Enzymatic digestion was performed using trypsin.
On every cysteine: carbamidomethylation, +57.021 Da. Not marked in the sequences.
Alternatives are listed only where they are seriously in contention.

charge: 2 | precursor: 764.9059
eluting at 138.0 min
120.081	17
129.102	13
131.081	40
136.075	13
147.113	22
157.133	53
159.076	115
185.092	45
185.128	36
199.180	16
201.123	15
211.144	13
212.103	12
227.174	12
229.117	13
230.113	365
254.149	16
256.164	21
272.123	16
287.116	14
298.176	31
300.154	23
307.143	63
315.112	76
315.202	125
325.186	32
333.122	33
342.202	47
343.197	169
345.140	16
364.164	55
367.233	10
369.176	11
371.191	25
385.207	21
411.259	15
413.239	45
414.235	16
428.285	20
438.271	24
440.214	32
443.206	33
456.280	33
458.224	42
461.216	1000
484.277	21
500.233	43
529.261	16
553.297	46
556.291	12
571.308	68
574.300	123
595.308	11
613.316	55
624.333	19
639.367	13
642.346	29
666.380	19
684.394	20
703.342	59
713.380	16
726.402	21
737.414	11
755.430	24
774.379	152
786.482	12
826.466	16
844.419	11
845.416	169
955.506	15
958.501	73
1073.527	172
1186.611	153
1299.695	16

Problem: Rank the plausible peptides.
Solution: SAAILDLAAEIPGCK (prob. 0.99)

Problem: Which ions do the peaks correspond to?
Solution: y1-H2O (129.102); a2 (131.081); y1 (147.113); int AI-CO (157.133); b2 (159.076); int AI (185.128); int IL-CO (199.180); int LD-CO (201.123); int IP (211.144); b3-H2O (212.103); int IL (227.174); int LD (229.117); b3 (230.113); int AAI (256.164); int AAE (272.123); int DLA (300.154); y2 (307.143); int PGC (315.112); a4 (315.202); b4-H2O (325.186); int ILD (342.202); b4 (343.197); y3 (364.164); int DLAA (371.191); int LAAE (385.207); int AILD (413.239); a5 (428.285); b5-H2O (438.271); y4-H2O (443.206); b5 (456.280); y4 (461.216); b6-H2O (553.297); b6 (571.308); y5 (574.300); b7-H2O (666.380); b7 (684.394); y6 (703.342); b8-H2O (737.414); b8 (755.430); y7 (774.379); b9 (826.466); y8 (845.416); b10 (955.506); y9 (958.501); y10 (1073.527); y11 (1186.611); y12 (1299.695)

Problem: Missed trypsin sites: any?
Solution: No, none.

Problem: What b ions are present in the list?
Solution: b2, b3, b4, b5, b6, b7, b8, b9 and b10.

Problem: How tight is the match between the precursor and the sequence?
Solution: The computed m/z is 764.9056; the error is therefore +0.4 ppm.

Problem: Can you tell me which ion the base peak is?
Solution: m/z 461.216: y4, the last 4 residues (PGCK), charge 1+.